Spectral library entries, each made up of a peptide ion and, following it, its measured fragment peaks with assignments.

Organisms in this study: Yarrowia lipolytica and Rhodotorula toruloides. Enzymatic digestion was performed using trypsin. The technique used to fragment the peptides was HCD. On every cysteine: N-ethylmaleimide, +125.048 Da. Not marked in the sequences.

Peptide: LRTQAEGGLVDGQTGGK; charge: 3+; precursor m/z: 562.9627
```
- 110.071 (50)
- 129.101 (89) "y1-18"
- 136.075 (68)
- 143.117 (32)
- 147.112 (54) "y1"
- 159.076 (30) "int. TG"
- 173.092 (29) "y4-17^2"
- 175.118 (86)
- 178.316 (71)
- 197.102 (85)
- 208.747 (25)
- 213.122 (29)
- 214.128 (120)
- 216.097 (33) "int. TGG"
- 258.142 (33)
- 260.416 (31)
- 261.154 (111) "y3"
- 310.177 (28)
- 362.203 (144) "y4"
- 370.183 (37)
- 372.185 (34) "y8-18^2"
- 376.189 (48)
- 381.193 (105) "y8^2"
- 388.185 (48)
- 399.222 (94)
- 407.212 (90) "b8^2"
- 413.212 (44)
- 413.716 (55)
- 421.204 (38)
- 449.210 (32)
- 449.757 (95)
- 456.248 (49)
- 463.756 (71) "b9^2"
- 484.946 (88)
- 489.276 (136)
- 499.298 (59) "b4"
- 517.266 (45)
- 521.322 (40)
- 544.292 (43)
- 545.275 (60)
- 547.283 (367) "y6"
- 553.293 (43)
- 553.794 (88)
- 570.336 (76) "b5"
- 604.300 (57)
- 636.344 (148)
- 644.297 (70) "y7-18"
- 647.345 (40)
- 662.309 (999) "y7"
- 699.374 (139) "b6"
- 756.397 (84) "b7"
- 761.376 (692) "y8"
- 785.427 (55) "a8"
- 795.396 (40)
- 810.410 (79)
- 813.420 (833) "b8"
- 874.468 (63) "y9"
- 898.505 (167) "a9"
- 911.491 (193)
- 926.504 (702) "b9"
- 958.403 (38)
- 966.491 (45)
- 988.505 (106) "y11"
- 1272.586 (33)
```
How sure: secure

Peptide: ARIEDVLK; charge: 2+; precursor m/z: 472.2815
```
- 118.065 (11)
- 129.102 (266) "y1-18"
- 130.086 (266) "y1-17"
- 147.112 (558) "y1"
- 185.164 (19) "int. VL-28"
- 211.118 (54) "b2-17"
- 213.159 (11) "int. VL"
- 228.145 (28) "b2"
- 242.186 (31) "y2-18"
- 260.197 (190) "y2"
- 293.153 (23) "b5^2"
- 328.690 (52)
- 342.687 (16) "b6^2"
- 359.265 (234) "y3"
- 428.250 (14) "y7-17^2"
- 442.276 (10) "a4"
- 463.277 (26) "parent-18^2"
- 463.768 (42) "parent-17^2"
- 470.272 (54) "b4"
- 474.292 (29) "y4"
- 487.299 (11)
- 513.313 (24)
- 567.289 (12) "b5-18"
- 568.273 (14) "b5-17"
- 585.299 (999) "b5"
- 603.331 (15) "y5"
- 656.373 (34) "a6"
- 667.338 (13) "b6-17"
- 683.382 (29)
- 684.367 (890) "b6"
- 716.417 (56) "y6"
- 769.456 (239) "a7"
- 797.450 (815) "b7"
- 814.476 (29)
- 815.460 (65)
```
How sure: secure

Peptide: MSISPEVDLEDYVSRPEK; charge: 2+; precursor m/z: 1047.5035
```
- 112.738 (17)
- 116.386 (92)
- 116.396 (30)
- 116.442 (18)
- 116.450 (17)
- 160.672 (21)
- 161.356 (19)
- 165.867 (20)
- 173.127 (25) "int. SI-28"
- 178.317 (98)
- 183.850 (26)
- 185.092 (29) "int. SP"
- 191.083 (41) "a2"
- 192.231 (22)
- 199.107 (28) "int. PE-28"
- 201.068 (38) "b2-18"
- 201.122 (76) "int. SI"
- 219.078 (164) "b2"
- 227.101 (97) "int. PE"
- 270.145 (28) "int. SIS-18"
- 288.153 (67) "int. SIS"
- 314.151 (184) "b3-18"
- 326.170 (94) "int. PEV"
- 332.163 (74) "b3"
- 373.205 (102) "y3"
- 389.530 (27)
- 391.199 (39) "a4"
- 401.185 (89) "b4-18"
- 419.194 (203) "b4"
- 441.197 (134) "int. PEVD"
- 528.228 (66)
- 529.309 (66) "y4"
- 595.307 (33)
- 616.338 (164) "y5"
- 645.286 (36) "b6"
- 715.411 (65) "y6"
- 725.363 (45) "y12^2"
- 744.358 (43) "b7"
- 750.379 (35)
- 765.374 (27)
- 798.352 (58)
- 838.411 (999) "y14^2"
- 838.593 (47)
- 859.377 (66) "b8"
- 872.924 (61) "y15-18^2"
- 878.469 (292) "y7"
- 881.926 (694) "y15^2"
- 938.473 (178) "y16^2"
- 938.962 (35)
- 981.983 (125) "y17^2"
- 993.500 (170) "y8"
- 1038.501 (168) "parent-18^2"
- 1122.542 (221) "y9"
- 1216.544 (38) "b11"
- 1235.622 (286) "y10"
- 1303.628 (34)
- 1333.590 (32)
- 1350.648 (405) "y11"
- 1449.713 (156) "y12"
- 1547.698 (41) "b14-18"
- 1578.774 (64) "y13"
- 1675.813 (578) "y14"
- 1721.812 (51) "b15"
- 1762.836 (105) "y15"
```
How sure: secure

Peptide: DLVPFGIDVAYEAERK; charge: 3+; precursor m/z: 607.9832
```
- 136.075 (11) "imm. Y"
- 201.123 (293) "a2"
- 202.082 (44)
- 217.133 (60) "int. PF-28"
- 229.118 (299) "b2"
- 245.128 (32) "int. PF"
- 283.165 (12)
- 301.151 (16)
- 302.151 (44) "int. PFG"
- 303.214 (12) "y2"
- 328.187 (55) "b3"
- 387.240 (27)
- 415.234 (25) "y3-17"
- 458.309 (12)
- 484.256 (11)
- 498.925 (194) "y13^3"
- 503.295 (24) "y4"
- 530.261 (46) "int. PFGID"
- 531.948 (21) "y14^3"
- 571.393 (16)
- 625.822 (76) "y11^2"
- 629.331 (23) "b6"
- 632.337 (26) "y5"
- 674.831 (14)
- 683.835 (25)
- 684.476 (11)
- 685.479 (14)
- 699.357 (94) "y12^2"
- 738.878 (22) "y13-18^2"
- 747.765 (16)
- 747.883 (999) "y13^2"
- 785.524 (20)
- 786.527 (42)
- 795.399 (53) "y6"
- 797.417 (101) "y14^2"
- 866.435 (75) "y7"
- 913.582 (14)
- 914.584 (46)
- 965.502 (48) "y8"
- 1013.656 (14)
- 1080.530 (94) "y9"
- 1193.614 (14) "y10"
- 1250.634 (76) "y11"
- 1397.694 (20) "y12"
```
How sure: secure

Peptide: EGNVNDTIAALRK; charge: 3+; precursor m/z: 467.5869
```
- 110.071 (54)
- 129.102 (77) "y1-18"
- 136.075 (143)
- 141.066 (63)
- 143.118 (161)
- 147.113 (86) "y1"
- 169.061 (170) "b2-18"
- 169.097 (110)
- 171.113 (55)
- 172.071 (55) "int. GN"
- 173.129 (189)
- 178.314 (74)
- 186.124 (102)
- 201.123 (68)
- 211.144 (78)
- 230.077 (102) "int. ND"
- 238.084 (60)
- 279.690 (116) "y5^2"
- 283.105 (514) "b3-18"
- 283.138 (56)
- 303.178 (73)
- 313.114 (84) "int. NDT-18"
- 331.125 (70) "int. NDT"
- 336.232 (75) "y6^2"
- 337.152 (189)
- 346.686 (62)
- 353.219 (62)
- 354.178 (390)
- 382.174 (160) "b4-18"
- 386.759 (115) "y7^2"
- 394.215 (59)
- 416.299 (110) "y3"
- 426.199 (54)
- 430.280 (108)
- 434.169 (64)
- 435.267 (85) "y8-18^2"
- 444.271 (325) "y8^2"
- 455.911 (73)
- 483.779 (57)
- 487.337 (295) "y4"
- 492.286 (86) "y9-18^2"
- 492.779 (140) "y9-17^2"
- 501.293 (999) "y9^2"
- 501.370 (66)
- 506.286 (194)
- 506.780 (98)
- 550.827 (349) "y10^2"
- 555.820 (186)
- 558.375 (891) "y5"
- 562.282 (78)
- 590.821 (59)
- 607.848 (104) "y11^2"
- 611.237 (58)
- 619.338 (67)
- 620.267 (102)
- 636.364 (107) "y12^2"
- 671.459 (263) "y6"
- 695.258 (55)
- 712.291 (65) "b7-18"
- 733.358 (110)
- 763.354 (165)
- 772.508 (157) "y7"
- 887.532 (68) "y8"
- 1001.584 (90) "y9"
```
How sure: secure